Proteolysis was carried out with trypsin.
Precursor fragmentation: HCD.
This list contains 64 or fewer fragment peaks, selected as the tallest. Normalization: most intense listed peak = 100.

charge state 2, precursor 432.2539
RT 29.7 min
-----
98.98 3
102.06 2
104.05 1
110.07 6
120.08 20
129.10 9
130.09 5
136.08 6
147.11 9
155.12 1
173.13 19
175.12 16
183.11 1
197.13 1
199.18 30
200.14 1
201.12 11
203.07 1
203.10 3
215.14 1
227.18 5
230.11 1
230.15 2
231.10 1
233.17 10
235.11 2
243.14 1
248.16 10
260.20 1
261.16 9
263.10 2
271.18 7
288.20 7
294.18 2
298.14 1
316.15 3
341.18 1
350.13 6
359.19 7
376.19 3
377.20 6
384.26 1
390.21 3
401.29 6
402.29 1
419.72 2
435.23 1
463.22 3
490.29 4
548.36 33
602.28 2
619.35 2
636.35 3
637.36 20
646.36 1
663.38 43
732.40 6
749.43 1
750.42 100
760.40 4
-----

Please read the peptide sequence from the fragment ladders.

Precursor: m/z 432.2539; charge: 2+; neutral mass: 862.493 Da.

Start at 19.018 (water plus a proton) and follow the y series from the C-terminus:
y1 175.12: +156.10 = R
y2 288.20: +113.08 = L/I
y3 401.29: +113.09 = L/I
y4 548.36: +147.07 = F
y5 663.38: +115.02 = D
y6 750.42: +87.04 = S
Step from the last y ion to MH+: 113.08 = L/I

b ladder, starting at 1.007 for a proton, read from the N-terminus:
b2 201.12: +200.11 = a gap (could be L/I + S, or T + V, in either order)
b3 316.15: +115.03 = D
b4 463.22: +147.07 = F
What is left from the last b ion to MH+ less water: 382.27 = a stretch that the mass alone does not identify

ISDFILR is the matched peptide, and its calculated mass is 862.491 Da. The masses do not tell L from I, so that choice is not read from the ladders.

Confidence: 99%
Annotated peaks: 175.12 (y1), 288.20 (y2), 401.29 (y3), 548.36 (y4), 663.38 (y5), 750.42 (y6), 201.12 (b2), 316.15 (b3), 463.22 (b4), 271.18 (y2-NH3), 384.26 (y3-NH3), 646.36 (y5-NH3), 732.40 (y6-H2O), 183.11 (b2-H2O), 298.14 (b3-H2O), 173.13 (a2), 435.23 (a4), 199.18 (internal IL-CO), 203.07 (internal SD), 227.18 (internal IL), 233.17 (internal FI-CO), 235.11 (internal DF-CO), 261.16 (internal FI), 263.10 (internal DF), 350.13 (internal SDF), 376.19 (internal DFI), 120.08 (imm. F)